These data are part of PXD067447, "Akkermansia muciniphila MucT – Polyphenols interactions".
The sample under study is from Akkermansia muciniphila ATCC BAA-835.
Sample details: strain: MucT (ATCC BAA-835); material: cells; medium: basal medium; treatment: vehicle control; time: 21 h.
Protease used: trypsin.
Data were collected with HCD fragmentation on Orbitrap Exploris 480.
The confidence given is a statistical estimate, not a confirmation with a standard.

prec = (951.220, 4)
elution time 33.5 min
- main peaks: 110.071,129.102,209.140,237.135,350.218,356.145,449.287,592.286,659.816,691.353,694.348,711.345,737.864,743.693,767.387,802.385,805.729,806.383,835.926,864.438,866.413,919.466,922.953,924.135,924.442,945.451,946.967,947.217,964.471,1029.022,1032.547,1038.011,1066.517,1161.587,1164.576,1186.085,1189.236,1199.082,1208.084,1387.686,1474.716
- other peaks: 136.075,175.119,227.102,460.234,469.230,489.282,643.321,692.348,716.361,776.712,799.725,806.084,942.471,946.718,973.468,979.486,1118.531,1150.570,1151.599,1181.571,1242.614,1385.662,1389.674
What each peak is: 694.348 (y12++); 1066.517 (b19++); 806.383 (y7+); 919.466 (y8+); 1387.686 (y12+); 237.135 (b2+); 1164.576 (b21++); 1199.082 (b22-H2O++); 737.864 (y13++); 1208.084 (b22++); 1038.011 (b18++); 711.345 (b19+++); 209.140 (a2+); 1032.547 (y9+); 592.286 (y5+); 691.353 (y6+); 1474.716 (y13+); 922.953 (b16++); 356.145 (internal PEE); 947.217 (precursor-NH3++++ isotope); 1189.236 (y32+++); 945.451 (b8+); 805.729 (b22+++); 659.816 (b11++); 864.438 (y16++); 866.413 (b15++); 110.071 (H immonium); 350.218 (b3+); 835.926 (y15++); 1161.587 (y10+); 946.967 (precursor-NH3++++); 802.385 (b14++); 964.471 (b17-H2O++); 743.693 (b20+++); 1186.085 (y22++); 449.287 (b4+); 716.361 (b12++); 1181.571 (b10+); 1385.662 (b25++); 1118.531 (y30+++); 489.282 (y4+); 460.234 (y8++); 776.712 (b21+++); 973.468 (b17++); 175.119 (y1+); 692.348 (b18+++); 946.718 (precursor-H2O++++); 469.230 (internal PEEI); 979.486 (y18++); 227.102 (internal PE); 1242.614 (y23++)
Peptide call: HVIVHEDDHVHLGDQLTEGPVSPEEILDVCGKER 0.99
Molecular formula: C163H257N47O56S | Theoretical neutral mass: 3800.8428 Da | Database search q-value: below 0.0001 | Measured neutral mass: 3800.851 Da